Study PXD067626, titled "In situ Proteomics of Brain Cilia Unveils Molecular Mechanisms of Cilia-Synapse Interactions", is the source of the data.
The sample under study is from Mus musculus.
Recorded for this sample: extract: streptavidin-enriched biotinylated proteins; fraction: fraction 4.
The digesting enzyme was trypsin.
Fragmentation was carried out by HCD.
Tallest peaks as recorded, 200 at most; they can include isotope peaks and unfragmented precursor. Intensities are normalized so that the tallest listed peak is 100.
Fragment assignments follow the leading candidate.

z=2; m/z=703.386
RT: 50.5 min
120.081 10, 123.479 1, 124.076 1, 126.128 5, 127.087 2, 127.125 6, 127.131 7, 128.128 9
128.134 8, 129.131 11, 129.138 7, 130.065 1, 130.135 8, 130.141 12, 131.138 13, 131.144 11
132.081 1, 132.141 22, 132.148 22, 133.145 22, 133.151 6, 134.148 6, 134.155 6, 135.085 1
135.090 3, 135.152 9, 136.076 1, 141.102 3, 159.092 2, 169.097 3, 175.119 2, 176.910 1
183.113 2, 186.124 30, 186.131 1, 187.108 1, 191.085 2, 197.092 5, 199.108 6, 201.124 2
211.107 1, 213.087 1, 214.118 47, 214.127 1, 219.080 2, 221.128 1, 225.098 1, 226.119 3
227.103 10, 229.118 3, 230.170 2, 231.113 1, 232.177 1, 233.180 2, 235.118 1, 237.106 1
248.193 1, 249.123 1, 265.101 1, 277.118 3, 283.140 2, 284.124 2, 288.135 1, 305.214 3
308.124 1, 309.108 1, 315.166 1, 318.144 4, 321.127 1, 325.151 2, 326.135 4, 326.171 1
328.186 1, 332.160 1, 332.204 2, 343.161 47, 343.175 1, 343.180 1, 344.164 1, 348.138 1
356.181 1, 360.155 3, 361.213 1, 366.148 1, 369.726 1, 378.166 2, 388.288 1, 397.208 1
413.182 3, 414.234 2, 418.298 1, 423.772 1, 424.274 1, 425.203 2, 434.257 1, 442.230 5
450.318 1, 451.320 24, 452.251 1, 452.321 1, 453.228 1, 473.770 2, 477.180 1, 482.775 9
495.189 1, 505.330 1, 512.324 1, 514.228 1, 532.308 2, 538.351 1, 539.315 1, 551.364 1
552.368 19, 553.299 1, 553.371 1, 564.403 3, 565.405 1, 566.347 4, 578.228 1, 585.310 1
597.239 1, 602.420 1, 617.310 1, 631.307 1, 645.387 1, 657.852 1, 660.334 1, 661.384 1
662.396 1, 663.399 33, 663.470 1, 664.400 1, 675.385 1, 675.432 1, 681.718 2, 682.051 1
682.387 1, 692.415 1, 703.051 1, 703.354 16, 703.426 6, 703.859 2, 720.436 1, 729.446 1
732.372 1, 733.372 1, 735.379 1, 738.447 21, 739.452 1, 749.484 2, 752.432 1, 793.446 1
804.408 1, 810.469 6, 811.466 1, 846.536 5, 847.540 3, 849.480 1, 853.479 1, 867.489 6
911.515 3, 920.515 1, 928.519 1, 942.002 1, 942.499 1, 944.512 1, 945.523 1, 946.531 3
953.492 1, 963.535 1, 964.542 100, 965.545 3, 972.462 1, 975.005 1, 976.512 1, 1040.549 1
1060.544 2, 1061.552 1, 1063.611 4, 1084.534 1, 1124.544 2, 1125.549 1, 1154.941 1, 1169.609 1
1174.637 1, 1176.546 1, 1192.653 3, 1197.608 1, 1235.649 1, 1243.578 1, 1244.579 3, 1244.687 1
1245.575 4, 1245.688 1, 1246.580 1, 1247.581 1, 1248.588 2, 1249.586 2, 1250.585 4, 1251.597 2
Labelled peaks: 451.32 (y1+), 552.37 (y2+), 738.45 (y3+), 867.49 (y4+), 964.54 (y5+), 482.78 (y5++), 1063.61 (y6+), 532.31 (y6++), 1192.65 (y7+), 214.12 (b2+), 343.16 (b3+), 442.23 (b4+), 720.44 (y3-H2O+), 849.48 (y4-H2O+), 946.53 (y5-H2O+), 473.77 (y5-H2O++), 1174.64 (y7-H2O+), 197.09 (b2-NH3+), 325.15 (b3-H2O+), 326.14 (b3-NH3+), 425.20 (b4-NH3+), 186.12 (a2+), 315.17 (a3+), 414.23 (a4+), 199.11 (internal-PE-CO), 201.12 (internal-VE-CO), 211.11 (internal-VE-H2O), 227.10 (internal-PE), 229.12 (internal-VE), 288.14 (internal-WT), 326.17 (internal-EVP), 328.19 (internal-VEV), 413.18 (internal-PEW), 514.23 (internal-PEWT), 159.09 (imm. W), 305.21 (intact tag), 126.13 (reporter ion), 127.13 (reporter ion), 127.13 (reporter ion), 128.13 (reporter ion), 128.13 (reporter ion), 129.13 (reporter ion), 129.14 (reporter ion), 130.14 (reporter ion), 130.14 (reporter ion), 131.14 (reporter ion), 131.14 (reporter ion), 132.14 (reporter ion), 132.15 (reporter ion), 133.15 (reporter ion), 133.15 (reporter ion), 134.15 (reporter ion), 134.16 (reporter ion), 135.15 (reporter ion), 344.16 (b3+ isotope), 452.32 (y1+ isotope), 553.37 (y2+ isotope), 739.45 (y3+ isotope), 965.55 (y5+ isotope)
Interpretation: NVEVPEWTK[+304.2071] [0.99]
Modifications: a TMTpro tag on K9; Formula: C58[13C]7H101N13[15N]2O19; Source protein: AP-3 complex subunit beta-2 (Ap3b2, Q9JME5); Position in protein: 655-663; Protein's organism: Mus musculus; Measured neutral mass: 1404.757 Da; Residues the ladder does not order: N1-V2